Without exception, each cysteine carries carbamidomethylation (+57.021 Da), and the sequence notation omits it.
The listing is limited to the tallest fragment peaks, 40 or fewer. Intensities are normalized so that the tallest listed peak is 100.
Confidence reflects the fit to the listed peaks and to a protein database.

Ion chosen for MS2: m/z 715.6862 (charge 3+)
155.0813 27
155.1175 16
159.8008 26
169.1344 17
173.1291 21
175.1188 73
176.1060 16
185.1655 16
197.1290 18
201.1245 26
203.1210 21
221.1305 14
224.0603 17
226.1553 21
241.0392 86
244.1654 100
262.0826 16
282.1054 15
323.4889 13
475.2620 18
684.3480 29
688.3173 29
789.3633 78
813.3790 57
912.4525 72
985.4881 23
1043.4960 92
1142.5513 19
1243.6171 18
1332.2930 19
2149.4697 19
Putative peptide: MRPSTDTITVMVEN(+0.98)SHGLR (0.90)
PTMs: deamidation on N14
Bond coverage: 9 of 18
Residues the ladder does not order: M1-D6, N14-L18
Annotation: y9 1043.4960; b7 789.3633; y1 175.1188; y8 912.4525; y7 813.3790; b6 688.3173; y6 684.3480; internal-TV 201.1245; b9-18 985.4881; internal-TV-28 173.1291; y10 1142.5513; y11 1243.6171

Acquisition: Organism of origin: Homo sapiens. Sample details: material: cerebrospinal fluid. enzyme=trypsin. The instrument in this experiment was Q Exactive. The software merged each recognised isotope cluster into one peak at charge 1.